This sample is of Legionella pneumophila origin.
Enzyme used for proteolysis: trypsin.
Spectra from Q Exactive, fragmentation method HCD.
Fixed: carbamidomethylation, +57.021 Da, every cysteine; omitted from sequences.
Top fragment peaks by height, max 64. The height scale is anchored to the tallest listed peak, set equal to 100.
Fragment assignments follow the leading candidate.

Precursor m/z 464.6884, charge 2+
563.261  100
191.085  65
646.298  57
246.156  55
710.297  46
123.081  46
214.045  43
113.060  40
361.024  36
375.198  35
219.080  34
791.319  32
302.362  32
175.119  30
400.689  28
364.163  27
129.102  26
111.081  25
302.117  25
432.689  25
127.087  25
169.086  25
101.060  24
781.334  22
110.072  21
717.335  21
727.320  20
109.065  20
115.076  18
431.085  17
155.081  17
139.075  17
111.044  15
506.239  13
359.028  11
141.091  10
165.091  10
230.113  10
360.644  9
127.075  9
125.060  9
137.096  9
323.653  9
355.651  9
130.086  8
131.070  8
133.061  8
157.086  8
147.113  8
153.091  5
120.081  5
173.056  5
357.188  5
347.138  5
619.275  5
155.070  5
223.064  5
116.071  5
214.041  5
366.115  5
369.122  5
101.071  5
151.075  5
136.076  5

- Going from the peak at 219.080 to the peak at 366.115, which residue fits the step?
  The gap amounts to 147.035; the matching residue is methionine (M) with oxidation at residue mass 147.035.

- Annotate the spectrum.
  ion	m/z
y1 +R	175.119
y2 +A	246.156
y3 +E	375.198
y4 +M	506.239
y5 +G	563.261
y6 +M[+15.9949]	710.297
y6++	355.651
y7 +A	781.334
b2 +M[+15.9949]A	219.080
b3 +M[+15.9949]	366.115
y3-H2O	357.188
y6-CH4SO	646.298
y6-CH4SO++	323.653
y6-NH3++	347.138
y7-CH4SO	717.335
b2-CH4SO	155.081
b3-CH4SO	302.117
a2	191.085
parent-CH4SO++	432.689

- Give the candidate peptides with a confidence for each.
  M[+15.9949]AM[+15.9949]GMEAR
Probability correct: 99%
Alternatives: nothing close

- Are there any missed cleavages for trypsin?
  No.

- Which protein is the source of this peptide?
  Alanine dehydrogenase (ald, A0A131MLB3), residues 186 to 193.

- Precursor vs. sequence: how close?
  m/z calculated: 464.6879. Resulting error: +1.1 ppm.